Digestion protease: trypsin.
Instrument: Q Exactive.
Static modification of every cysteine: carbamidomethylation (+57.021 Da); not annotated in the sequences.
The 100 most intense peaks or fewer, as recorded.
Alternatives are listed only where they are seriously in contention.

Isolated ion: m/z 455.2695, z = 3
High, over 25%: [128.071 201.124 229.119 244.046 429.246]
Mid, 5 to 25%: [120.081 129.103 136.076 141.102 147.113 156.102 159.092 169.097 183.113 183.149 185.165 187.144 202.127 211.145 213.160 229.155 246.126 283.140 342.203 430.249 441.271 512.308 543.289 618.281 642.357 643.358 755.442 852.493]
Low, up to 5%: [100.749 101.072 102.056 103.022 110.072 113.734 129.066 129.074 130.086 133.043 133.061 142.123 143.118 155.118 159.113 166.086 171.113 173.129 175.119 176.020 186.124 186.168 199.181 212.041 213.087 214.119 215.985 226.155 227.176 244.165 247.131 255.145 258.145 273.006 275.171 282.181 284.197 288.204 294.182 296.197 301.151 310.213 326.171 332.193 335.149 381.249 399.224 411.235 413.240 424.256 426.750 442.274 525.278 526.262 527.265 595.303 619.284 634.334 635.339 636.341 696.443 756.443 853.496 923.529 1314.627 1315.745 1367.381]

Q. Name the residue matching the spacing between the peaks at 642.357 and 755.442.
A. The two peaks differ by 113.085; this matches leucine or isoleucine (L/I), residue mass 113.084.

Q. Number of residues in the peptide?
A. The peptide is 13 residues long.

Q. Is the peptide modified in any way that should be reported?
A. None.

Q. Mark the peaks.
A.
147.113  y1 +K
275.171  y2 +Q
332.193  y3 +G
429.246  y4 +P
543.289  y5 +N
642.357  y6 +V
755.442  y7 +I
852.493  y8 +P
426.750  y8++
923.529  y9 +A
229.119  b2 +DI
342.203  b3 +L
441.271  b4 +V
512.308  b5 +A
129.103  y1-H2O
130.086  y1-NH3
258.145  y2-NH3
411.235  y4-H2O
526.262  y5-NH3
201.124  a2
282.181  internal-API
283.140  internal-PGQ
284.197  internal-LVA
310.213  internal-PIV
381.249  internal-LVAP
424.256  internal-PIVN
101.072  immonium Q
202.127  a2 isotope
430.249  y4 isotope
442.274  b4 isotope
643.358  y6 isotope
756.443  y7 isotope
853.496  y8 isotope

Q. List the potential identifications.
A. DILVAPIVNPGQK
Match probability: 0.99

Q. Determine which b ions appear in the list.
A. b2, b3, b4 and b5.

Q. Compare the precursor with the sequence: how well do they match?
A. Calculation gives m/z 455.2696, hence an error of -0.3 ppm.

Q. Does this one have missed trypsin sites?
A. Missed sites: 0.